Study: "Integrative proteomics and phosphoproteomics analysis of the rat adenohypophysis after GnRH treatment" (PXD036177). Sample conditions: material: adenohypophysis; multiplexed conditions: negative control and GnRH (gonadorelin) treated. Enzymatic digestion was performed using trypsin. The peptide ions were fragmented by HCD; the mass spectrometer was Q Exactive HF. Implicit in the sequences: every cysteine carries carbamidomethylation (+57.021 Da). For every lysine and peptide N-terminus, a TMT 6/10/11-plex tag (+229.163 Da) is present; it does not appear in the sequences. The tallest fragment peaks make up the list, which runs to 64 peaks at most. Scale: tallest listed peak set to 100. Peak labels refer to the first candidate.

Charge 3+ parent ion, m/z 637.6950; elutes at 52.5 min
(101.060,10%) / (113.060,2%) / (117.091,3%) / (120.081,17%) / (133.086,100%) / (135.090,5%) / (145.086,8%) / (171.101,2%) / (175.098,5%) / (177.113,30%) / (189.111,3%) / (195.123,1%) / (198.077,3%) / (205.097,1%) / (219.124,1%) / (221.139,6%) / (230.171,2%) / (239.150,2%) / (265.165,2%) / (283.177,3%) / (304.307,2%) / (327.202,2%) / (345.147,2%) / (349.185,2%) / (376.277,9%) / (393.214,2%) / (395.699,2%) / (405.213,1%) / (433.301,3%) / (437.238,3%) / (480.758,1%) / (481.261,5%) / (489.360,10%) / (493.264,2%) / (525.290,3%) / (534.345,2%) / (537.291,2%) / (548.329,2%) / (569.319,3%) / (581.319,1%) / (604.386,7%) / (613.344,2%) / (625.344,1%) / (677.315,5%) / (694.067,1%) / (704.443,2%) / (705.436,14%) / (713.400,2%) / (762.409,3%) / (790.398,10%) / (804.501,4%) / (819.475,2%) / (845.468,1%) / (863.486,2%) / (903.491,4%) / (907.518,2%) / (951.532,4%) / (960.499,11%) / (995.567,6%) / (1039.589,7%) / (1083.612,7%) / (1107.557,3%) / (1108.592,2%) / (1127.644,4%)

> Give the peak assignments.
ion	m/z
immonium F	120.081
whole tag	230.171
y1	376.277
int(GFVT)	405.213
y2	489.360
y3	604.386
b4	677.315
y4	705.436
b5	790.398
y5	804.501
b6	903.491
b7	960.499
b8	1107.557

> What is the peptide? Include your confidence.
TECGLLGFVTDLK
Probability correct: 99%
Could also be: none

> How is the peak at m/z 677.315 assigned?
Ion: b4. m/z: 677.315. Corresponds to the first 4 residues (TECG), charge 1+.

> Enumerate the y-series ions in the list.
y1, y2, y3, y4 and y5.

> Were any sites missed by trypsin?
None present.

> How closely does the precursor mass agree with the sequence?
The calculated m/z equals 637.6936; accordingly, the error equals +2.2 ppm.